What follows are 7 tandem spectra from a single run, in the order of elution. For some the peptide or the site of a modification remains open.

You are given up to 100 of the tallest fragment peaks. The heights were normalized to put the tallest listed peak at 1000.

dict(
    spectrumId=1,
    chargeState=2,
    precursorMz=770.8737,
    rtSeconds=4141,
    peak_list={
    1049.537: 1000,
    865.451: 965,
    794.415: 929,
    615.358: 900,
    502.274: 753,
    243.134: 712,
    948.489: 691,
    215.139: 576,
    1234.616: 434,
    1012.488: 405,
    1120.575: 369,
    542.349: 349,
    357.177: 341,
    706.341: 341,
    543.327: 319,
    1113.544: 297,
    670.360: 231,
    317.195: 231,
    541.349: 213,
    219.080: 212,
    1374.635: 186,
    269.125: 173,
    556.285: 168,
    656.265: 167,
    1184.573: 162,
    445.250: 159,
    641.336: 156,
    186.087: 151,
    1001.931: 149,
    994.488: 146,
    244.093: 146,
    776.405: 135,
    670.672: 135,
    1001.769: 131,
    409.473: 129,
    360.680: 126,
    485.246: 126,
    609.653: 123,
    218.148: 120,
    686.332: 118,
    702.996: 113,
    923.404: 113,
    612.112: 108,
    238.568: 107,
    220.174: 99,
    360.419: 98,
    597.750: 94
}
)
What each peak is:
| m/z | ion |
|---|---|
| 615.358 | y6 |
| 502.274 | y5 |
| 243.134 | b2 |
| 215.139 | a2 |
| 1012.488 | y9 |
| 357.177 | b3 |
| 1113.544 | y10 |
| 317.195 | y3 |
| 1184.573 | y11 |
| 445.250 | y4 |
| 485.246 | y5-NH3 |
Sequences that fit:
1. LENATM[Dioxidation]AYLGQAAR - 90%
Modifications: dioxidation on M6 | Molecular formula: C64H105N19O23S | Monoisotopic mass: 1539.7351 Da | Bonds covered: 8 of 13 | Organism: Chlorobaculum tepidum

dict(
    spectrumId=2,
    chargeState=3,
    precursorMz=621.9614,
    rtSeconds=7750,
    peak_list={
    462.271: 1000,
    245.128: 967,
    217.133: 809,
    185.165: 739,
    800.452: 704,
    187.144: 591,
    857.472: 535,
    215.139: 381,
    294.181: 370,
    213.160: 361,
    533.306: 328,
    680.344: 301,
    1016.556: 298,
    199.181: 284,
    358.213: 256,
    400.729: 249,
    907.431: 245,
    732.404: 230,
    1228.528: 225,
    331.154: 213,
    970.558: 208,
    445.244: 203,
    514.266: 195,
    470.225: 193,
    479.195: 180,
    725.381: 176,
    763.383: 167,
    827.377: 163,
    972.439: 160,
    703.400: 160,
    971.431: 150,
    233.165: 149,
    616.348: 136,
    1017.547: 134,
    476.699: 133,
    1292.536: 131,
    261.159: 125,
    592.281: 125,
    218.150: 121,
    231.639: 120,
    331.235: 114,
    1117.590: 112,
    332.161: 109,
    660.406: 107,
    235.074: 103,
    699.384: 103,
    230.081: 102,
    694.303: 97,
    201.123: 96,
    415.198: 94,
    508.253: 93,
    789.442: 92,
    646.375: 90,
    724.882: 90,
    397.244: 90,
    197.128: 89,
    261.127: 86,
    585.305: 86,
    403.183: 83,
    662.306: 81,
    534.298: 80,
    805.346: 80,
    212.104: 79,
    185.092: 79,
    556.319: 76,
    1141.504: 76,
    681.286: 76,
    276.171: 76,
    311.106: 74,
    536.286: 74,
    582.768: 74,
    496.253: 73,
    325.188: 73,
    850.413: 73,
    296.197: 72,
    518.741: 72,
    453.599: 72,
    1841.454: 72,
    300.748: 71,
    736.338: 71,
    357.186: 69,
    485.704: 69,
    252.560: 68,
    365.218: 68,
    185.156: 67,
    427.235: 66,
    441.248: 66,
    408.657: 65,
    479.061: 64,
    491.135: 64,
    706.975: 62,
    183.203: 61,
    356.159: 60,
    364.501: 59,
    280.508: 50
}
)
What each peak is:
| m/z | ion |
|---|---|
| 462.271 | y4 |
| 187.144 | a2 |
| 215.139 | b2 |
| 294.181 | y2 |
| 533.306 | y5 |
| 358.213 | internal-PFI |
| 1228.528 | y12-CH4SO |
| 445.244 | y4-NH3 |
| 827.377 | y7 |
| 972.439 | y9 M+1 |
| 971.431 | y9 |
| 1292.536 | y12 |
| 231.639 | y4++ |
| 694.303 | y13-H2O++ |
| 197.128 | b2-H2O |
| 1141.504 | y11-CH4SO |
| 276.171 | y2-H2O |
| 365.218 | y3 |
| 441.248 | b4-H2O |
Sequences that fit:
1. LTPFISSM[Oxidation]GSM[Dioxidation]MAPAFK - 55%
2. LTPFISSM[Oxidation]GSMM[Dioxidation]APAFK - 35%
Localization is not certain.
Organism: Chlorobaculum tepidum

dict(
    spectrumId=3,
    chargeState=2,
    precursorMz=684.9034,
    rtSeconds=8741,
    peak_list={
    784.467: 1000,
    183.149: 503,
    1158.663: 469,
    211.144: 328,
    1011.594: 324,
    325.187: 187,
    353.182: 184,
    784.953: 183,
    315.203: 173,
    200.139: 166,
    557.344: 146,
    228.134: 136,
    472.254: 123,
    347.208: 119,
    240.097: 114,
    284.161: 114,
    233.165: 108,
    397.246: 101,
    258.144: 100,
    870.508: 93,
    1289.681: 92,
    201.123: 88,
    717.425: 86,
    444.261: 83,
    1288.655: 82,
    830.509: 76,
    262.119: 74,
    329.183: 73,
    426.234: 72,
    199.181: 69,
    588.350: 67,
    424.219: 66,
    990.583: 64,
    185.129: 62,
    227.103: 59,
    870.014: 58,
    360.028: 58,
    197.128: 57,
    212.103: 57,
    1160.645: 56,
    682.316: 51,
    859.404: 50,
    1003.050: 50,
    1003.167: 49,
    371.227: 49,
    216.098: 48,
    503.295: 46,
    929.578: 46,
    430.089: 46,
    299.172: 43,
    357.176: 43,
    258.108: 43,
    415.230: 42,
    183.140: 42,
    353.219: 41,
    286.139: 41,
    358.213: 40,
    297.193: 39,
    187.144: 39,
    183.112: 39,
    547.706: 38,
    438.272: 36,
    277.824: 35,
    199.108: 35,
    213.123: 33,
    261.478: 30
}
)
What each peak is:
| m/z | ion |
|---|---|
| 784.467 | y8 |
| 183.149 | a2 |
| 1158.663 | y12 |
| 211.144 | b2 |
| 1011.594 | y11 |
| 325.187 | internal-GGIP |
| 228.134 | internal-GGI |
| 472.254 | b5 |
| 258.144 | internal-VTG |
| 201.123 | internal-VT |
| 444.261 | a5 |
| 262.119 | internal-FGG |
| 329.183 | internal-VTGA |
| 426.234 | internal-PVTGA |
| 588.350 | y6 |
| 185.129 | internal-AI |
| 197.128 | internal-PV |
| 415.230 | b4 |
| 358.213 | b3 |
| 183.112 | internal-VT-H2O |
Sequences that fit:
1. PLFGGIPVTGAIAR - 85%
2. other - 15%
Modifications: none | Molecular formula: C64H105N17O16 | Monoisotopic mass: 1367.7925 Da | Bonds covered: 6 of 13 | Organism: Chlorobaculum tepidum

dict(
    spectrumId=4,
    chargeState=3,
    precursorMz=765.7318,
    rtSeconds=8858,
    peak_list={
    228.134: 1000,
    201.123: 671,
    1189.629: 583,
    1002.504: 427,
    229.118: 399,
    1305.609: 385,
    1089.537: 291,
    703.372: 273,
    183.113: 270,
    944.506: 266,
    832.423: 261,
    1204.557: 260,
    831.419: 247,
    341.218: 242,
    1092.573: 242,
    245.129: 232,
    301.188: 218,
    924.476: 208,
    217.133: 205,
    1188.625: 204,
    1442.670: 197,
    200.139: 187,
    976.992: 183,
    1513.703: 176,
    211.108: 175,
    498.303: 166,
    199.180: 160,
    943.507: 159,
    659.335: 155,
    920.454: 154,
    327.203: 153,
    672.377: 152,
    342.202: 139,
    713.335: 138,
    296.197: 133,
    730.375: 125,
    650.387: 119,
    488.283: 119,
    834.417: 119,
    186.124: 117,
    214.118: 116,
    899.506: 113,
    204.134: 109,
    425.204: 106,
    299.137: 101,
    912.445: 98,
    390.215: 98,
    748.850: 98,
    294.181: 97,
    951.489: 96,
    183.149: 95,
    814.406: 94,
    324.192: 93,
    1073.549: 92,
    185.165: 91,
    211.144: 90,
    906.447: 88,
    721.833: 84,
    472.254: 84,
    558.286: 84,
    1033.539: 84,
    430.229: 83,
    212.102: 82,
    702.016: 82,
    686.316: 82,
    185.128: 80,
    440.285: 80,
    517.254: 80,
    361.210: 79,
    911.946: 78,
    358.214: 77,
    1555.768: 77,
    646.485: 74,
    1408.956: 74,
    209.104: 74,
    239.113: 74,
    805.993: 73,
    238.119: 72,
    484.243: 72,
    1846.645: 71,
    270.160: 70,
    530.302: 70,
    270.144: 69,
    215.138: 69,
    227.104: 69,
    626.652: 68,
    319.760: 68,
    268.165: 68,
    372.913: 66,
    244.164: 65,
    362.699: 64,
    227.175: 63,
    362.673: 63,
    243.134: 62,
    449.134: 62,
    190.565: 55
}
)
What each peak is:
| m/z | ion |
|---|---|
| 201.123 | a2 |
| 1189.629 | b11-NH3 M+1 |
| 1002.504 | y9 |
| 229.118 | b2 |
| 1305.609 | y12 |
| 1089.537 | y10 |
| 703.372 | y6 |
| 1204.557 | y11 |
| 831.419 | b16-NH3++ |
| 341.218 | internal-LIN |
| 1188.625 | b11-NH3 |
| 1442.670 | y13 |
| 976.992 | y18++ |
| 1513.703 | y14 |
| 211.108 | b2-H2O |
| 920.454 | y17++ |
| 327.203 | internal-INV |
| 342.202 | b3 |
| 650.387 | b6-H2O |
| 488.283 | y4 |
| 834.417 | y7 |
| 912.445 | y17-NH3++ M+1 |
| 748.850 | y14-NH3++ |
| 324.192 | b3-H2O |
| 721.833 | y13++ |
| 1033.539 | y19++ |
| 440.285 | internal-VLIN |
| 911.946 | y17-NH3++ |
Sequences that fit:
1. EVLINVLAHTDSPAMSQALER at M+1 - 99%
Modifications: none | Molecular formula: C98H164N28O33S | Monoisotopic mass: 2293.1736 Da | Bonds covered: 12 of 20 | Organism: Chlorobaculum tepidum

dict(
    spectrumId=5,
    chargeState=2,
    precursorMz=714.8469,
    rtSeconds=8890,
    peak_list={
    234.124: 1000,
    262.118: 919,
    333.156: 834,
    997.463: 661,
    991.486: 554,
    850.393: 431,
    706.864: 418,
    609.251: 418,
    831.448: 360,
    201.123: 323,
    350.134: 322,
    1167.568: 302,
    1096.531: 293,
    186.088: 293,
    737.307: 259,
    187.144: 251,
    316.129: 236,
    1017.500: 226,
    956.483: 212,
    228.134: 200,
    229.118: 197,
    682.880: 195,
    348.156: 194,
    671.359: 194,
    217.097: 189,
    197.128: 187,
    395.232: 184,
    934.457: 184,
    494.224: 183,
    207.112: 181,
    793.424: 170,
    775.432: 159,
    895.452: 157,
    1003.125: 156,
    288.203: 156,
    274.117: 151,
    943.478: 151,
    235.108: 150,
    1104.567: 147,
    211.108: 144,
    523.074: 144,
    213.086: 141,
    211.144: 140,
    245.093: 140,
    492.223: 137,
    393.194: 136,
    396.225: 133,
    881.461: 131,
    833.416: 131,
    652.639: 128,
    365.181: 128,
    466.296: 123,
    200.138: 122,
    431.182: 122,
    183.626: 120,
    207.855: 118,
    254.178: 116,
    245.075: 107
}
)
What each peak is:
| m/z | ion |
|---|---|
| 234.124 | a2 |
| 262.118 | b2 |
| 333.156 | b3 |
| 997.463 | y7 |
| 850.393 | y6 |
| 609.251 | y4 |
| 1167.568 | y9 |
| 1096.531 | y8 |
| 737.307 | y5 |
| 316.129 | b3-NH3 |
| 348.156 | y2-NH3 |
| 494.224 | y3 |
| 245.093 | b2-NH3 |
| 365.181 | y2 |
| 245.075 | internal-DE |
Sequences that fit:
1. NFAVFLQDEW[Dioxidation]K - 90%
Modifications: dioxidation on W10 | Molecular formula: C67H93N15O20 | Monoisotopic mass: 1427.6721 Da | Bonds covered: 8 of 10 | Organism: Chlorobaculum tepidum

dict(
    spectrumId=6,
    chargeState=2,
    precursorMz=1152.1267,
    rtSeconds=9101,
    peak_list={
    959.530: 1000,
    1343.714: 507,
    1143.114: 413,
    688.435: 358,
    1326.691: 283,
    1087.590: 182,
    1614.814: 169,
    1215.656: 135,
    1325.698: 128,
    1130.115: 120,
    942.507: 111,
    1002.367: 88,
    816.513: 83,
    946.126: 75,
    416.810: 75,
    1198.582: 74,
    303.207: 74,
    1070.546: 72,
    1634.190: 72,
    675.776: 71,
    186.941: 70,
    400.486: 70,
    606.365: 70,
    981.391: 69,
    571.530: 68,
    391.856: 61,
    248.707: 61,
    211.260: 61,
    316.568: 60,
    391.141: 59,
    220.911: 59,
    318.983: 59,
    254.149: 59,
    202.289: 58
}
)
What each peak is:
| m/z | ion |
|---|---|
| 959.530 | b8 |
| 1343.714 | y12 |
| 1143.114 | precursor-NH3++ |
| 688.435 | y6 |
| 1326.691 | y12-NH3 |
| 1087.590 | b9 |
| 1614.814 | b14 |
| 1215.656 | y11 |
| 1325.698 | y12-H2O |
| 942.507 | b8-NH3 |
Sequences that fit:
1. RFQTVIVDQPSVEDTVSILR at M+1 - 60%
2. other - 40%

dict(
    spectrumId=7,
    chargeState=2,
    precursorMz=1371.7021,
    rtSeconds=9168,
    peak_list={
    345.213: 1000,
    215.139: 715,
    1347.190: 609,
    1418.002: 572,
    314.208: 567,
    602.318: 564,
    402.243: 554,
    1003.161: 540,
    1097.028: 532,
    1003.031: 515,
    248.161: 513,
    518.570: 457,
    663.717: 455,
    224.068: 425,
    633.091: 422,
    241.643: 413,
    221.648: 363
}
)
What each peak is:
| m/z | ion |
|---|---|
| 345.213 | y3 |
| 215.139 | b2 |
| 314.208 | b3 |
| 602.318 | y6 |
| 248.161 | y2 |
Sequences that fit:
1. TLVLSTDPAHSLSDSFNIQLGAEPTK at M+1 - 60%
2. other - 40%

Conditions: The origin of the sample is Chlorobaculum tepidum TLS. Recorded for this sample: material: whole cell lysate; time: 40 hours post incubation. Peptides were produced with trypsin as the protease. Fragmentation by HCD.